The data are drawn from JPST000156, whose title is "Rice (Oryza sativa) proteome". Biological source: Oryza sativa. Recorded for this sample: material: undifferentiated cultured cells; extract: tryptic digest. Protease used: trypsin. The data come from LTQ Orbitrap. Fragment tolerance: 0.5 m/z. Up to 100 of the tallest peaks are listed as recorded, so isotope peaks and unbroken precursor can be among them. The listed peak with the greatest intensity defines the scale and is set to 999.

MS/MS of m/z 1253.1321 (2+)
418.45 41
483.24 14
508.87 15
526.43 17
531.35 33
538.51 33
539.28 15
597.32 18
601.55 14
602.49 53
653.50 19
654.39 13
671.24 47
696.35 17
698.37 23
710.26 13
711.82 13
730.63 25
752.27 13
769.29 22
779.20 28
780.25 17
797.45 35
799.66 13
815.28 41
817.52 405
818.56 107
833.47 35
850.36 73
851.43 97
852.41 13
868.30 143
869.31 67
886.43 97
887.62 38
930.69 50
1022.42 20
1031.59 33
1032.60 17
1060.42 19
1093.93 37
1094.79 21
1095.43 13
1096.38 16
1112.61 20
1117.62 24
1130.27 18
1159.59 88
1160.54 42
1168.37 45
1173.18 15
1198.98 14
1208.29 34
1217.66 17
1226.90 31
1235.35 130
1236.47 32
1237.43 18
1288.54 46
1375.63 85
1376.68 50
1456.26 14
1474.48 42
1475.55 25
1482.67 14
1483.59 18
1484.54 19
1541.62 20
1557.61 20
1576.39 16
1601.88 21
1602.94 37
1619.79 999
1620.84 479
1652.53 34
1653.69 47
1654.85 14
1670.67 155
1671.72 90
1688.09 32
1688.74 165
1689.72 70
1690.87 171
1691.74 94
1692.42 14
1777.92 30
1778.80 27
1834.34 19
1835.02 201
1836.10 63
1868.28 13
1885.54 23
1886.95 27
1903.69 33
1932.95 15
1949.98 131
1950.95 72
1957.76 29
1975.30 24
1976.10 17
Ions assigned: y_4 418.45, y_5 531.35, y_6 602.49, b_7 671.24, y_7 730.63, b_9-H2O 797.45, b_9 815.28, y_8 817.52, y_8 iso1 818.56, b_10-H2O 868.30, b_10 886.43, b_10 iso1 887.62, y_9 930.69, y_10 1031.59, y_10 iso1 1032.60, b_12-H2O 1112.61, y_22++ 1117.62, y_11 1159.59, y_11 iso1 1160.54, y_23++ 1168.37, y_12 1288.54, y_13 1375.63, y_13 iso1 1376.68, b_16-H2O 1557.61, y_15-H2O 1601.88, y_15-NH3 1602.94, y_15 1619.79, y_15 iso1 1620.84, b_17-H2O 1670.67, b_17-H2O iso1 1671.72, b_17 1688.74, b_17 iso1 1689.72, y_16 1690.87, y_16 iso1 1691.74, y_17 1777.92, y_17 iso1 1778.80, y_18 1835.02, y_18 iso1 1836.10, b_19-NH3 1886.95, y_19 1949.98, y_19 iso1 1950.95
Candidate sequences:
#1 VATNAVDGSAPFSEQTISQALATAR	0.99
Modified residues: none
Calculated monoisotopic mass: 2504.2507 Da
Intensity explained: 74%
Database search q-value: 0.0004
Protein: Coatomer subunit zeta-2 (COPZ2, Q6Z844)
Taxon: Oryza sativa
Neutral mass: 2504.250 Da
Stretches of unproven order: V1-A2, N4-V6, P11-F12, A22-R25